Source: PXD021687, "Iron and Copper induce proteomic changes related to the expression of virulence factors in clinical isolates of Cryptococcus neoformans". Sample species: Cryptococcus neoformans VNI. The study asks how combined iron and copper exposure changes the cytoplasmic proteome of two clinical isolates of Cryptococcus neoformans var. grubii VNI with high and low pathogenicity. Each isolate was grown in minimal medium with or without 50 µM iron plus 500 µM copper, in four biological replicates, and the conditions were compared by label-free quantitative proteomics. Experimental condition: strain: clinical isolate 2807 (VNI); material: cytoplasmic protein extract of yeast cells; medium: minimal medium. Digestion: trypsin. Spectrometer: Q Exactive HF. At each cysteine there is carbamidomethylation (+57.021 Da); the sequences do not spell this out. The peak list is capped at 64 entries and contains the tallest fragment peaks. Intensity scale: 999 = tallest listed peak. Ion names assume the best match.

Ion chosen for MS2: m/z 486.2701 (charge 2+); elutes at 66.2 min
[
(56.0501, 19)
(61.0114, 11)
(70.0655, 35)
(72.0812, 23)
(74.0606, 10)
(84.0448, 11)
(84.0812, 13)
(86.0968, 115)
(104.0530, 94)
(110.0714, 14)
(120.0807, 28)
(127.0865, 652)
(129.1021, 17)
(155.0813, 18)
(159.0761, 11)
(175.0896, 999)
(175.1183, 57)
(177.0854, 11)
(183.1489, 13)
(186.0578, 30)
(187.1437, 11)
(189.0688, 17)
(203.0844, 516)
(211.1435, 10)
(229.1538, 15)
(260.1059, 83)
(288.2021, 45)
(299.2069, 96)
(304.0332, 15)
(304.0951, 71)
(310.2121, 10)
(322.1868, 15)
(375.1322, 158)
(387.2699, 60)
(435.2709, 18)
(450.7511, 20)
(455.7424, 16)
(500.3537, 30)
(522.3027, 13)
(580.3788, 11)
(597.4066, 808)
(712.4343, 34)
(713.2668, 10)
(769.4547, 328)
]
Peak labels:
mz,ion
70.0655,imm. P
72.0812,imm. V
86.0968,imm. L/I
104.0530,imm. M
175.0896,a2
175.1183,y1
183.1489,int PI-28
189.0688,int MG
203.0844,b2
211.1435,int PI
260.1059,b3
288.2021,y2
299.2069,y5^2
304.0951,int MGD
310.2121,int PIV
375.1322,b4
387.2699,y3
450.7511,y8^2
500.3537,y4
580.3788,y5-17
597.4066,y5
712.4343,y6
769.4547,y7
Shortlist: {"AMGDPIVLR": 0.99}
Mods: none | Molecular formula: C42H74N12O12S | Calculated monoisotopic mass: 970.5270 Da | Precursor mass error: -1.4 ppm | Matched intensity: 79% | Cleavages seen: 8 of 8 | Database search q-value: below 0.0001 | Observed mass: 970.526 Da